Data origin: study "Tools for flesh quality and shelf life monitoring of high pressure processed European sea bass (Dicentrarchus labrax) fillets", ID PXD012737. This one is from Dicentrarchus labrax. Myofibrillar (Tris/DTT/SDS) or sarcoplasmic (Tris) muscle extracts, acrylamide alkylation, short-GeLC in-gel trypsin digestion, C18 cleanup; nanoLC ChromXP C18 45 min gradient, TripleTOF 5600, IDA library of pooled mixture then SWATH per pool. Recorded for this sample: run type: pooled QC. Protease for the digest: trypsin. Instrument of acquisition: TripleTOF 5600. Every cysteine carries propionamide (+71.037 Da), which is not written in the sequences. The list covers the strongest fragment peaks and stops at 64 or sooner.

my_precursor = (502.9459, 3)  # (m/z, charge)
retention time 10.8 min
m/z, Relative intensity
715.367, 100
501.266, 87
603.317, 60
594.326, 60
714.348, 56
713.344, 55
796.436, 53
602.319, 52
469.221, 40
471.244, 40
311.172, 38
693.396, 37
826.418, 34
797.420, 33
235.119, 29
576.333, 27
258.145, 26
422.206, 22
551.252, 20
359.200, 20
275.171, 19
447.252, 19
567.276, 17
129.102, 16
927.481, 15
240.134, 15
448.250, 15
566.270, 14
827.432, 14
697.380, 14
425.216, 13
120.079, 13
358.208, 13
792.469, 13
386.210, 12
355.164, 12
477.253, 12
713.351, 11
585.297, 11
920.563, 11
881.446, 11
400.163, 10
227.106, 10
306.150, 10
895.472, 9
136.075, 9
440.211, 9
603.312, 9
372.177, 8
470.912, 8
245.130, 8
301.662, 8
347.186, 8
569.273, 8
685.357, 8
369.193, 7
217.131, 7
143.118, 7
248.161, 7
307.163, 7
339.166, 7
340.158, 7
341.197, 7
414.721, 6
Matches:
  EGGITEKVVFAQTK [highly likely]
Modified residues: none
Chemical formula: C67H111N17O22
Precursor error: +4.6 ppm
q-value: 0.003
Source protein: Triosephosphate isomerase (tpi1b, A0A8P4KHR7)
Neutral mass: 1505.816 Da
Peak assignments: Imm-F = 120.079; y1-H2O = 129.102; y2 = 248.161; b4-H2O = 339.166; y3-H2O = 358.208; b5-H2O = 440.211; y4 = 447.252; b9-H2O^2 = 448.250; y5 = 594.326; y6 = 693.396; b7 = 715.367; y7 = 792.469; y8 = 920.563